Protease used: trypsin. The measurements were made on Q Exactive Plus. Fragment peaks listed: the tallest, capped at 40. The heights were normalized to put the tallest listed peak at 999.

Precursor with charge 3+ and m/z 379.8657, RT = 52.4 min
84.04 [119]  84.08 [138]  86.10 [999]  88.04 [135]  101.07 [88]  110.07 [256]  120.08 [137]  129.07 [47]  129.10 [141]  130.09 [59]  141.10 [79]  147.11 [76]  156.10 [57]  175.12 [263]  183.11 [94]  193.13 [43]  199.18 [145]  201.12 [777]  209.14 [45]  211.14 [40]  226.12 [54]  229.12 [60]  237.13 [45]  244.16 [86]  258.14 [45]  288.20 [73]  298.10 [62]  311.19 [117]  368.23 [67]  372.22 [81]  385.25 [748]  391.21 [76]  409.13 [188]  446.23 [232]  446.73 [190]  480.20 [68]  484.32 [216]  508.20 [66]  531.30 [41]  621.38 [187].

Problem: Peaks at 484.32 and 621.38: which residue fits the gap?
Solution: Observed difference: 137.06. Matching residue: histidine (H). Residue mass: 137.06.

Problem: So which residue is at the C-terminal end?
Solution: Arginine, symbol R.

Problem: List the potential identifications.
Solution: DLQC(cam)HVPIR, 0.99

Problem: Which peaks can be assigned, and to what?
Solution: imm. Q-NH3 at 84.04, imm. L/I at 86.10, a1 at 88.04, imm. Q at 101.07, imm. H at 110.07, y1 at 175.12, y3^2 at 193.13, a2 at 201.12, internal HV-CO at 209.14, internal PI at 211.14, b2 at 229.12, internal HV at 237.13, y2 at 288.20, internal C(cam)H at 298.10, y5^2 at 311.19, y3-NH3 at 368.23, y3 at 385.25, y6^2 at 391.21, y7-NH3^2 at 446.73, y4 at 484.32, y5 at 621.38

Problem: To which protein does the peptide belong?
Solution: Bromodomain-containing protein 7 (Brd7, O88665), residues 104 to 112.